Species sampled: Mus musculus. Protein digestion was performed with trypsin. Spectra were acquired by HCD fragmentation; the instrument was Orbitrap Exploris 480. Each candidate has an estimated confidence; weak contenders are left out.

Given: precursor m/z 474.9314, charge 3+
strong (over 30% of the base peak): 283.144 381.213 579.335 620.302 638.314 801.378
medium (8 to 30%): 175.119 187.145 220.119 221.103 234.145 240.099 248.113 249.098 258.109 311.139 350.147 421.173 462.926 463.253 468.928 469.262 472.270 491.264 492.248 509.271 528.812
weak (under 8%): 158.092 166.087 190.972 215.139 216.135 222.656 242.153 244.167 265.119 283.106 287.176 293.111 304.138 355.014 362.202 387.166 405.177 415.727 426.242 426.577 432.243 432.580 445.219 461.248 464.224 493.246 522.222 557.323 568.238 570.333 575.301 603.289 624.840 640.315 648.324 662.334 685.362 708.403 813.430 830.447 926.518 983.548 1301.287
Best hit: QHTLLQEELRR
Est. probability: 99%
Mods: none | Formula: C60H103N21O19 | Error: -1.1 ppm | Matched intensity: 27% | From protein: Rho guanine nucleotide exchange factor 2 (Arhgef2, Q60875) | Protein positions: 809-819 | Taxon: Mus musculus | Measured neutral mass: 1421.772 Da
Interpreted peaks: 579.34: y9++, 469.26: p-H2O+++ M+1, 468.93: p-H2O+++, 175.12: y1, 249.10: b2-NH3, 528.81: y8++, 472.27: y7++, 248.11: b2-H2O, 350.15: b3-NH3, 415.73: y6++, 685.36: y5-NH3, 222.66: y3++, 432.58: y10+++ M+1, 570.33: y9-H2O++, 287.18: y4++, 432.24: y10+++, 624.84: b10++, 830.45: y6, 158.09: y1-NH3
Likely interfering peptide: FYEQFSK, 2+, precursor 474.73. Ions: 234.15: y2, 311.14: b2, 381.21: y3, 509.27: y4, 568.24: b4, 638.31: y5, 801.38: y6